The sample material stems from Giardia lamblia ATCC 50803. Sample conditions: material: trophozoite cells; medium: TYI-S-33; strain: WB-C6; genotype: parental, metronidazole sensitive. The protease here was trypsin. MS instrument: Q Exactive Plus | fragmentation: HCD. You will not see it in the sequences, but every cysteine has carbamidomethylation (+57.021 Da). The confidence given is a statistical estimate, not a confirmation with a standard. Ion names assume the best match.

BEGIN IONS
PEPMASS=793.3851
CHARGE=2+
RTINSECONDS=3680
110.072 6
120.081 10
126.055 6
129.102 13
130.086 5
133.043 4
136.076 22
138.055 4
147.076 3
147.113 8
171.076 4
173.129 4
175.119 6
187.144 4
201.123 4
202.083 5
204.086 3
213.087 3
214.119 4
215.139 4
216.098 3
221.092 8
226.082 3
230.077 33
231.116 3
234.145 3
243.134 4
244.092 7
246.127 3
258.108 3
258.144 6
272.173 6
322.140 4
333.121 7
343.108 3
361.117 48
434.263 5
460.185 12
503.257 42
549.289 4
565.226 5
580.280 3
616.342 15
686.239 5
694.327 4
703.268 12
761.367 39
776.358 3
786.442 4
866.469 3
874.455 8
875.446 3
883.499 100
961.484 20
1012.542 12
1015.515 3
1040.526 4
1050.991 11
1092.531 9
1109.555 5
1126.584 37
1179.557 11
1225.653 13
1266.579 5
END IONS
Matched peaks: 175.119 (y1 +R) | 503.257 (y5) | 616.342 (y6 +L) | 786.442 (y8 +GL) | 883.499 (y9 +P) | 1012.542 (y10 +E) | 1126.584 (y11 +N) | 1225.653 (y12 +V) | 230.077 (b2 +ND) | 361.117 (b3 +M) | 460.185 (b4 +V) | 703.268 (b6 +NE) | 866.469 (y9-NH3) | 1109.555 (y11-NH3) | 343.108 (b3-H2O) | 686.239 (b6-NH3) | 202.083 (a2) | 333.121 (a3) | 214.119 (int(VN)) | 216.098 (int(NE-CO)) | 226.082 (int(NE-H2O)) | 231.116 (int(MV)) | 244.092 (int(NE))
Peptide: NDMVNEPGLLPSSGR
Conf.: very strong
Chemical formula: C65H108N20O24S | Precursor error: -0.6 ppm | Cleavages seen: 9 of 14 | Order not fixed by the main ion series: N1-D2, G8-L9, P11-G14
Likely interfering peptide: YGTSSMSLPDDSLSK, 2+, precursor 794.36. Ions: 147.113 (y1) | 221.092 (b2) | 234.145 (y2) | 322.140 (b3) | 434.263 (y4) | 549.289 (y5) | 761.367 (y7) | 874.455 (y8) | 961.484 (y9) | 1092.531 (y10) | 1179.557 (y11) | 1266.579 (y12)